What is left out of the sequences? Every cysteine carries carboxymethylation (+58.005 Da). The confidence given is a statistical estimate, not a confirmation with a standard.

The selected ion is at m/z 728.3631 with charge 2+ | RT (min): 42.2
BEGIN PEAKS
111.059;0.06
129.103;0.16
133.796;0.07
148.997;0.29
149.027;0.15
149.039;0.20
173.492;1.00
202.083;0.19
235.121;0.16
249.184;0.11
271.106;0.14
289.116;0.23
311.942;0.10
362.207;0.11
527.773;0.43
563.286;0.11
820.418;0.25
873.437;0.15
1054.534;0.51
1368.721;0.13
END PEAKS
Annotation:
- y4, 362.207
- y6, 563.286
- y9, 820.418
- y11, 1054.534
- y11^2, 527.773
- y14, 1368.721
- b2, 202.083
- b3, 289.116
- y1-H2O, 129.103
- b3-H2O, 271.106
- int PH, 235.121
Likeliest peptide: SNSLPHSAVSNAGSK
Reliability: 0.90
Modifications: none
Chemical formula: C59H98N20O23
Matched intensity: 53%
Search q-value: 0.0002
Taxon: Homo sapiens
Neutral mass: 1454.712 Da

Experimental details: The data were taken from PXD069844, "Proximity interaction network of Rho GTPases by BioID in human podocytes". The biological material was derived from Homo sapiens. Doxycycline-induced BirA-Rho GTPase, 50 uM biotin 16 h, RIPA lysis, streptavidin pulldown, gel stacking band, trypsin digestion, nanoLC 3 h gradient, Orbitrap Fusion HCD, Mascot search. Recorded for this sample: material: immortalized podocytes, streptavidin pulldown; treatment: BioID bait Rac1; genotype: wild type. Digestion protease: trypsin. The mass spectrometer was Orbitrap Fusion.